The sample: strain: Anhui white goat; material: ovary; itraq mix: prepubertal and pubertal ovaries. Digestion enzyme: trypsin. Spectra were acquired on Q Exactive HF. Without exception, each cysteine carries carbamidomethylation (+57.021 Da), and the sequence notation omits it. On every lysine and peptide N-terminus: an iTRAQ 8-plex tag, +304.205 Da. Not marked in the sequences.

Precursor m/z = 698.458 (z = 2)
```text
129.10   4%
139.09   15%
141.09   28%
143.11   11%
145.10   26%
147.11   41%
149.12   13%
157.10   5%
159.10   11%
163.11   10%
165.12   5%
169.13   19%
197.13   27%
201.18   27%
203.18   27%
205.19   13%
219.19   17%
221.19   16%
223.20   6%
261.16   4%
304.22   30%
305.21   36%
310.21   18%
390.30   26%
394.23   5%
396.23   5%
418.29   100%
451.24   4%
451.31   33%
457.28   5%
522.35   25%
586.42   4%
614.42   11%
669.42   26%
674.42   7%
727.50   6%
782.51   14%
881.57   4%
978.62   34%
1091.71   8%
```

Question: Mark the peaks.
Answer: 310.21: int PVI; 390.30: a1; 418.29: b1; 451.31: y1; 522.35: y2; 586.42: a3; 614.42: b3; 669.42: y3; 727.50: b4; 782.51: y4; 881.57: y5; 978.62: y6

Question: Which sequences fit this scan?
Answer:
#1 LPVIFAK | 0.99

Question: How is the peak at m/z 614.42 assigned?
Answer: You are looking at b3 at m/z 614.42, which corresponds to the first 3 residues (LPV), charge 1+.